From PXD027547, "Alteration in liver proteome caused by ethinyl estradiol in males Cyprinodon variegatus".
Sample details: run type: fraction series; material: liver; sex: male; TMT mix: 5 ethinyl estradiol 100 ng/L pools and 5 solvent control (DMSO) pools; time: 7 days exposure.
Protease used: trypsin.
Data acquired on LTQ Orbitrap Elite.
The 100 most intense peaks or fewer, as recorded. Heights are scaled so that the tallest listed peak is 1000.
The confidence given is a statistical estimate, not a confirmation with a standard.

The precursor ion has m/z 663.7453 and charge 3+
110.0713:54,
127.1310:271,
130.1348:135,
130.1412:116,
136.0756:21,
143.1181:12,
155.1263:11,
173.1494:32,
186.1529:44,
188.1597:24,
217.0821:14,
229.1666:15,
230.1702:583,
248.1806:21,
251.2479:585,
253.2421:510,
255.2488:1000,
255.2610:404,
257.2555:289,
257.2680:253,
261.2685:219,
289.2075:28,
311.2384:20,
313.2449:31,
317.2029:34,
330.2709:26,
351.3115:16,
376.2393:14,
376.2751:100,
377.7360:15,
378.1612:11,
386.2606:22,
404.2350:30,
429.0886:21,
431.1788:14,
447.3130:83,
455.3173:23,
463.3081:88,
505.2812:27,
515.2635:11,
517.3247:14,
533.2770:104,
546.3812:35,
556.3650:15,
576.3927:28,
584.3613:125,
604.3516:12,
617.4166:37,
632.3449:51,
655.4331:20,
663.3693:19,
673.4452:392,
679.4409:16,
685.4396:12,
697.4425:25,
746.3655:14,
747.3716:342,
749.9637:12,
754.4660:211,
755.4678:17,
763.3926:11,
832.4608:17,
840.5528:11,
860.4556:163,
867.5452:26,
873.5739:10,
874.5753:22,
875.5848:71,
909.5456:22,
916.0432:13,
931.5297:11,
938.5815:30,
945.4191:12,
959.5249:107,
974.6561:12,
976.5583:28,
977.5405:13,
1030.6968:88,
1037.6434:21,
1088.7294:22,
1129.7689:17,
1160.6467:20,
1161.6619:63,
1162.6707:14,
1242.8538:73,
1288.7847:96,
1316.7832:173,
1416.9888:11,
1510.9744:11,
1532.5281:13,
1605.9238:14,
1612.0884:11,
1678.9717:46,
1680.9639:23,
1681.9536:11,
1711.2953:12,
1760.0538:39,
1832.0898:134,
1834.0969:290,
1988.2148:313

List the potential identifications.
1) [+229.1629]-SSEVDLVK[+229.1629]PLSK[+229.1629], 0.99

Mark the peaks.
{"127.1310": "reporter ion", "130.1348": "reporter ion", "130.1412": "reporter ion", "230.1702": "cleaved tag", "289.2075": "a1", "317.2029": "b1", "376.2393": "a2", "376.2751": "y1", "404.2350": "b2", "431.1788": "internal SEVD", "463.3081": "y2", "505.2812": "a3", "515.2635": "b3-H2O", "533.2770": "b3", "576.3927": "y3", "604.3516": "a4", "632.3449": "b4", "655.4331": "y4-H2O", "673.4452": "y4", "679.4409": "y8^2", "685.4396": "internal DLVK[+229.1629]", "747.3716": "b5", "832.4608": "a6", "860.4556": "b6", "931.5297": "a7", "959.5249": "b7", "1030.6968": "y5", "1129.7689": "y6", "1242.8538": "y7", "1288.7847": "a8", "1316.7832": "b8"}

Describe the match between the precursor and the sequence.
From the calculated m/z, 663.7448, an error of +0.7 ppm follows.

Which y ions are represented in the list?
y1, y2, y3, y4, y5, y6, y7 and y8.

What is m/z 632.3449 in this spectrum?
The signal at m/z 632.3449 is annotated b4: the first 4 residues (SSEV), charge 1+.

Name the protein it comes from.
Programmed cell death 6-interacting protein (A0A3Q2CKJ8), residues 12 to 23.